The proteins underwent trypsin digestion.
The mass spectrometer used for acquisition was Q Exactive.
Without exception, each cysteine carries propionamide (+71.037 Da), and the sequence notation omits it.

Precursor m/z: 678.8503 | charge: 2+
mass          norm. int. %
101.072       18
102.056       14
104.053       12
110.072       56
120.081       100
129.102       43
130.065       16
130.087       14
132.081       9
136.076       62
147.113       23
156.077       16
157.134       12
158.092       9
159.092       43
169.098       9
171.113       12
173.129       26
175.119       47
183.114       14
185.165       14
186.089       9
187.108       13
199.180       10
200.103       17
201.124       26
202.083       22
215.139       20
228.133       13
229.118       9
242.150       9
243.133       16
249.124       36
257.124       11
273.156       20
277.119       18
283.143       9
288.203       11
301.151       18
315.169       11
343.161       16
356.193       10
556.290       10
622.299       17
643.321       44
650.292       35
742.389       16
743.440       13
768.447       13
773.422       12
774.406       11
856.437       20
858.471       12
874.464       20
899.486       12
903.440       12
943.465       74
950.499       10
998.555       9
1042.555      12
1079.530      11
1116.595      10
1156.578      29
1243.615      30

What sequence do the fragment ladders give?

In neutral form, the 2+ precursor at m/z 678.8503 has a mass of 1355.686 Da.

y series (read from the C-terminus; start 19.018, water plus a proton):
y1 175.119: +156.101 = R
y ion 556.290: +381.171 = an open gap
y ion 643.321: +87.031 = S
y ion 742.389: +99.068 = V
y ion 856.437: +114.048 = N
y ion 943.465: +87.028 = S
y ion 1156.578: +213.113 = tentatively G + R, or N + V, order unknown
y ion 1243.615: +87.037 = S
From the final y ion to the whole peptide (MH+): 113.08 = L/I

b ions read from the N-terminal end; the starting point is a proton (1.007):
b2 201.124: +200.117 = tentatively L/I + S, or T + V, order unknown
b ion 315.169: +114.045 = maybe N, or G + G

From b 315.169, y 943.465 and the neutral mass: 99.07 = V

Result: LS[114.045 Da]VSNVS[381.171 Da]R, incomplete where a mass is shown. Each L may be isoleucine.

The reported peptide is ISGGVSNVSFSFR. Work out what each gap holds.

114.045 Da is GG, whose residues add up to 114.043.
381.171 Da is FSF, whose residues add up to 381.169.
Its calculated mass is 1355.683 Da, and the precursor gives 1355.686.

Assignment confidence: 99%
What each peak is: 175.119 [y1], 556.290 [y4], 643.321 [y5], 742.389 [y6], 856.437 [y7], 943.465 [y8], 1156.578 [y11], 1243.615 [y12], 201.124 [b2], 315.169 [b4], 158.092 [y1-NH3], 183.114 [b2-H2O], 173.129 [a2], 202.083 [int SGG], 301.151 [int VSN], 120.081 [imm F]